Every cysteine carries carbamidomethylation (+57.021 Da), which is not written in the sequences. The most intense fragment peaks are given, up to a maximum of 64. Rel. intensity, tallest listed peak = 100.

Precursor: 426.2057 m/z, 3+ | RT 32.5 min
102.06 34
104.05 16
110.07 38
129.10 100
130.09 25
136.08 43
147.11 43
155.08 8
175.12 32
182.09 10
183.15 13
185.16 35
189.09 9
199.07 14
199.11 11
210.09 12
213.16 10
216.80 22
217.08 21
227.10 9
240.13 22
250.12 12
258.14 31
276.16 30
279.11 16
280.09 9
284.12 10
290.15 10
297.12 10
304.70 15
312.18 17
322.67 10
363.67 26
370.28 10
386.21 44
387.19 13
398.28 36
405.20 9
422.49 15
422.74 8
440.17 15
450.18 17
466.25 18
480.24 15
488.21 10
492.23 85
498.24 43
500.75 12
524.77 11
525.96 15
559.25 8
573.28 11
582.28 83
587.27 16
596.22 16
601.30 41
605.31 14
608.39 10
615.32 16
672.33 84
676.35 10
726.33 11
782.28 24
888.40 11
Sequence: KVAVPGECCEK [very high, 99%]
Elemental formula: C52H89N15O18S2
Explained intensity: 32%
Cleavages seen: 5 of 10
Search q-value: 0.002
From protein: CCN family member 3 (Ccn3, Q64299)
Residues the ladder does not order: K1-V4, G6-E7
Ions assigned:
mz,ion
102.06,immonium E
129.10,y1-H2O
130.09,y1-NH3
147.11,y1
258.14,y2-H2O
276.16,y2
284.12,PGE internal
370.28,a4
398.28,b4
440.17,y7(2+)
492.23,b9-H2O(2+)
596.22,y4
782.28,y6

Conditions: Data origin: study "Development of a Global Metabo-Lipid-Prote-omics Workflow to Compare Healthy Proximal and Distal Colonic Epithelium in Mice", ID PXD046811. The sample was taken from Mus musculus. Conditions of this sample: genotype: wild type; health: healthy. For digestion, trypsin was used. MS2 spectra: HCD, acquired on Q Exactive HF-X.